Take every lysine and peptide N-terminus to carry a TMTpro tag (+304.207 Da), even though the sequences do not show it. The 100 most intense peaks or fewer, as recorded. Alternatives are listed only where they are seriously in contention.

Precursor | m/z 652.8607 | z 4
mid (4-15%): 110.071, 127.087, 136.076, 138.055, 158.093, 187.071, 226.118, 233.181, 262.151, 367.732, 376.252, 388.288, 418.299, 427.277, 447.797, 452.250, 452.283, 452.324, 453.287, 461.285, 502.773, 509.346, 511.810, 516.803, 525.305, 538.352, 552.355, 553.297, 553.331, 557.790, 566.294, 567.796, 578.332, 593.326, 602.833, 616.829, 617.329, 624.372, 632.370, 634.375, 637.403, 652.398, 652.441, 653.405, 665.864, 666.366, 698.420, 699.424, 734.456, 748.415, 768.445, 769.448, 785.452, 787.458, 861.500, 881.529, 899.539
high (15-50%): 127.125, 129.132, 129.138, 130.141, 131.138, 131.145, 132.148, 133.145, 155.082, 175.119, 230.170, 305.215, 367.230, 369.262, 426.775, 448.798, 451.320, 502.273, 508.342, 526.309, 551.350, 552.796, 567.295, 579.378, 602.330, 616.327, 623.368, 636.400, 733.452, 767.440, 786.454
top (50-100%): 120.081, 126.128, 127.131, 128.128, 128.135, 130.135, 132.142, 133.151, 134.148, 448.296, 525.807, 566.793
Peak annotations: 126.13 tag reporter, 127.13 tag reporter, 127.13 tag reporter, 128.13 tag reporter, 128.14 tag reporter, 129.13 tag reporter, 129.14 tag reporter, 130.14 tag reporter, 130.14 tag reporter, 131.14 tag reporter, 131.15 tag reporter, 132.14 tag reporter, 132.15 tag reporter, 133.15 tag reporter, 133.15 tag reporter, 134.15 tag reporter, 226.12 int. PGA, 305.22 cleaved tag, 367.23 y5²⁺, 367.73 y5²⁺ 13C, 369.26 b1²⁺, 426.78 b2²⁺, 427.28 b2²⁺ 13C, 451.32 y1, 452.28 y7²⁺, 452.32 y1 13C, 502.27 b3²⁺, 502.77 b3²⁺ 13C, 508.34 y2, 509.35 y2 13C, 557.79 b4-H2O²⁺, 566.79 b4²⁺, 567.30 b4²⁺ 13C, 567.80 b4²⁺ 13C2, 579.38 y3, 616.33 b5²⁺, 616.83 b5²⁺ 13C, 617.33 b5²⁺ 13C2, 636.40 y4, 637.40 y4 13C, 665.86 b6²⁺, 666.37 b6²⁺ 13C, 733.45 y5, 734.46 y5 13C
Peptide candidates:
1) KDC[Trioxidation]EVVMMIGLPGAGK	0.90
Modifications: trioxidation on C3
Elemental formula: C94[13C]21H197N21[15N]6O33S3
Calculated monoisotopic mass: 2607.4256 Da
Intensity explained: 65%
Bond coverage: 12 of 15
Protein: Heterogeneous nuclear ribonucleoprotein U (HNRNPU, Q00839)
Protein positions: 495-510
Observed mass: 2607.414 Da

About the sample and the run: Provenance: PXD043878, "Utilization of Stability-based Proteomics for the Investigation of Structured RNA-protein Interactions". Origin (species): Homo sapiens. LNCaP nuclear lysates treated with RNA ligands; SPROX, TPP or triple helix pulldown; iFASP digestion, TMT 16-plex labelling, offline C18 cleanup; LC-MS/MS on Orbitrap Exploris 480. The sample: strain: LNCaP; material: nuclear lysate. The digesting enzyme was trypsin. Data were collected with HCD fragmentation on Orbitrap Exploris 480.